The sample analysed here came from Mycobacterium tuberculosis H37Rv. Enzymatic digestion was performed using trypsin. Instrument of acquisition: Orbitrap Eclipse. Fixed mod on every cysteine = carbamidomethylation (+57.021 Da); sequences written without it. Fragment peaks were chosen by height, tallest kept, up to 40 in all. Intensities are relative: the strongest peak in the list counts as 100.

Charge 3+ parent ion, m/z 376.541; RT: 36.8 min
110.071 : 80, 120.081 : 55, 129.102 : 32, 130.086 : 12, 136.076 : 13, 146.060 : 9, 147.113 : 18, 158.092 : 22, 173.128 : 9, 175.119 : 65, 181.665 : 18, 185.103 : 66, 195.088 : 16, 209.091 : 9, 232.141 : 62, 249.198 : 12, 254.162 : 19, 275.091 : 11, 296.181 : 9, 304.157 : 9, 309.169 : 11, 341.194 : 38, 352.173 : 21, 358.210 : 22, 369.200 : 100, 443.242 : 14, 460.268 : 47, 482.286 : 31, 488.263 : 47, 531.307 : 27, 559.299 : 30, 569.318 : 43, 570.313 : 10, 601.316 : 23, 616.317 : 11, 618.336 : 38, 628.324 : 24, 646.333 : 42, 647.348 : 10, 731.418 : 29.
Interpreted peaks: y1 +R 175.119; y2 +G 232.141; y3 +H 369.200; y3 2+ 185.103; y4 +I 482.286; y5 +S 569.318; b2 +RP 254.162; b3 +S 341.194; b4 +F 488.263; b5 +A 559.299; b6 +S 646.333; y1-NH3 158.092; y3-NH3 352.173; b6-H2O 628.324; a4 460.268; a5 531.307; a6 618.336; int. HG 195.088; Imm-H 110.071; Imm-F 120.081
Candidate: RPSFASIHGR
Certainty: high, 99%
Mods: none
Elemental formula: C49H78N18O13
Calculated mass: 1126.5996 Da
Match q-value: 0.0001
Source protein: Carboxylic acid reductase (car, Q50631)
Location: 725-734
Species: Mycobacterium tuberculosis
Residues the ladder does not order: R1-P2